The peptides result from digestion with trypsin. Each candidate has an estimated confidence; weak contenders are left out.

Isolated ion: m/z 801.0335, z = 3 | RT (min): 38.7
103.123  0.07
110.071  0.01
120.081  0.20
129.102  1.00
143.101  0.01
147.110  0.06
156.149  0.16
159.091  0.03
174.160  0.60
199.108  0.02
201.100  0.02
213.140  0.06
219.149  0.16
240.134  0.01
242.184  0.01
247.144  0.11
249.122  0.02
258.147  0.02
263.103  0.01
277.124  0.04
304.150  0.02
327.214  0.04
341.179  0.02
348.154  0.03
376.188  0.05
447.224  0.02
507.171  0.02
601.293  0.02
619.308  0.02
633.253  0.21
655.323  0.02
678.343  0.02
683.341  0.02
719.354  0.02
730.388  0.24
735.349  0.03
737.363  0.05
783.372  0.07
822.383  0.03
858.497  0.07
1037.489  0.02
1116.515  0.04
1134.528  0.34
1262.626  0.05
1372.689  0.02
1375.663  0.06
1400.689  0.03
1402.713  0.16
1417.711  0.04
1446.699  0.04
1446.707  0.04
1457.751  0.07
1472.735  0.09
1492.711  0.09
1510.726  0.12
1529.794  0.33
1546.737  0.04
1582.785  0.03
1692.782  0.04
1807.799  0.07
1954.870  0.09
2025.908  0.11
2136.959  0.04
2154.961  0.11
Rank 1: VFEAFDEDWKPNTSGTSDVEK
Confidence: 0.99
Modified residues: none
Formula: C106H153N25O39
Calculated monoisotopic mass: 2400.0758 Da
Intensity explained: 47%
Bond coverage: 12 of 20
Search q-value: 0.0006
Neutral mass: 2400.079 Da
Ions assigned:
mz,ion
120.081,imm F
129.102,y1-H2O
147.110,y1
159.091,imm W
219.149,a2
247.144,b2
258.147,y2-H2O
348.154,FEA internal
376.188,b3
447.224,b4
507.171,FDED internal
678.343,y6
735.349,y7
822.383,y8
1037.489,y10
1116.515,y11-H2O
1134.528,y11
1262.626,y12
1692.782,y15
1807.799,y16
1954.870,y17
2025.908,y18
2136.959,y19-H2O
2154.961,y19